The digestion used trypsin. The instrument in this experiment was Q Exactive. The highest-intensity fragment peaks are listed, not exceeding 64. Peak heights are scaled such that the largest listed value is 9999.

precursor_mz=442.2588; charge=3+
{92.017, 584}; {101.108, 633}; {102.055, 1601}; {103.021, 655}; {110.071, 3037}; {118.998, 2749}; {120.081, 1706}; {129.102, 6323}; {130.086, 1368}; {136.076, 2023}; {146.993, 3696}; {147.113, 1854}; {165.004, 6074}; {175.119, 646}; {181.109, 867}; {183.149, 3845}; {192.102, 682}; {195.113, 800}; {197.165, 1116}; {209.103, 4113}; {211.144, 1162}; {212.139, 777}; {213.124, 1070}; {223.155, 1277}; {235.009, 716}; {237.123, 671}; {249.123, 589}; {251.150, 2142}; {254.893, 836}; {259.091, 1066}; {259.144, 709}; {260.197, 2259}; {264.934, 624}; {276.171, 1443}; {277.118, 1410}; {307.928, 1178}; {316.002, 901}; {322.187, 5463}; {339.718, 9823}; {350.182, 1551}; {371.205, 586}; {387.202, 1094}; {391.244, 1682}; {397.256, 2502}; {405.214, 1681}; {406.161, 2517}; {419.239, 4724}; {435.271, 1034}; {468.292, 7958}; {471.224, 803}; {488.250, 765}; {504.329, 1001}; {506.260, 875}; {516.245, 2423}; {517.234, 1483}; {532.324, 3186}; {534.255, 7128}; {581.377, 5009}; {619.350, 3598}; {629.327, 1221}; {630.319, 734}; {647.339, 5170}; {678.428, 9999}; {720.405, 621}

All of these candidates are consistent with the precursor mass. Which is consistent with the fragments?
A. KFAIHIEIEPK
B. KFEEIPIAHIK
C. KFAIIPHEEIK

The answer is B. Matched b and y ions by option: 2 for A, 11 for B and 3 for C.

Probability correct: 99%
Peak identities: y1 (147.113), y2 (260.197), y3 (397.256), y4 (468.292), y5 (581.377), y6 (678.428), y6++ (339.718), b2 (276.171), b3 (405.214), b4 (534.255), b5 (647.339), y1-H2O (129.102), y1-NH3 (130.086), b2-NH3 (259.144), b3-H2O (387.202), b4-H2O (516.245), b4-NH3 (517.234), b5-H2O (629.327), b5-NH3 (630.319), a1 (101.108), a4 (506.260), AH-CO internal (181.109), IP-CO internal (183.149), AH internal (209.103), IP internal (211.144), HI-CO internal (223.155), FE-CO internal (249.123), HI internal (251.150), EE internal (259.091), FE internal (277.118), IAH internal (322.187), FEE internal (406.161), PIAH internal (419.239), IAHI internal (435.271), PIAHI internal (532.324), E immonium (102.055), H immonium (110.071), F immonium (120.081)